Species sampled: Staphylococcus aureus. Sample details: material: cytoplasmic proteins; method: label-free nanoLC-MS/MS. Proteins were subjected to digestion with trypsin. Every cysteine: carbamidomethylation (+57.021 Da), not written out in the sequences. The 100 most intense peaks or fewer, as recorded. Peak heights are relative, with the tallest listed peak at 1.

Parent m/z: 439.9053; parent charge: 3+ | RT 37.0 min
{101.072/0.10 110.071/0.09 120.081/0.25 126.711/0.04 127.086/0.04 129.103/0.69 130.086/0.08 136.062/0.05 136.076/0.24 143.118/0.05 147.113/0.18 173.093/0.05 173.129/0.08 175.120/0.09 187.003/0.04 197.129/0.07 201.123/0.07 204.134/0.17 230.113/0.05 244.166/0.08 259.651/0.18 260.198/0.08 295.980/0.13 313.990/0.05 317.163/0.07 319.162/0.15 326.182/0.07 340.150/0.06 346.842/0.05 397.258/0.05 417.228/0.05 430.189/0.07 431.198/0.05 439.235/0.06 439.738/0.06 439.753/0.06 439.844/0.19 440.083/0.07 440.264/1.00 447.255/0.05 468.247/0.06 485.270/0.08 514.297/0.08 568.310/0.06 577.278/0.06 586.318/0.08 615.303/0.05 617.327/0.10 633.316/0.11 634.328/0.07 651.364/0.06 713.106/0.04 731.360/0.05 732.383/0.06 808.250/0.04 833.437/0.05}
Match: KQEVTVDAKN(+0.98)GK
Probability correct: 0.99
Modified residues: deamidation on N10; Theoretical neutral mass: 1316.6936 Da; Precursor error: +0.4 ppm; Cleavages seen: 8 of 11; Residues whose order the peaks leave open: K1-V4
Peaks accounted for: y1 (147.113), y2 (204.134), y3 (319.162), y4 (447.255), y5(2+) (259.651), y6 (633.316), y6(2+) (317.163), y7 (732.383), y8 (833.437), y8(2+) (417.228), b4 (485.270), b5 (586.318), y1-18 (129.103), y1-17 (130.086), y6-18 (615.303), b4-17 (468.247), b5-18 (568.310), imm Q (101.072)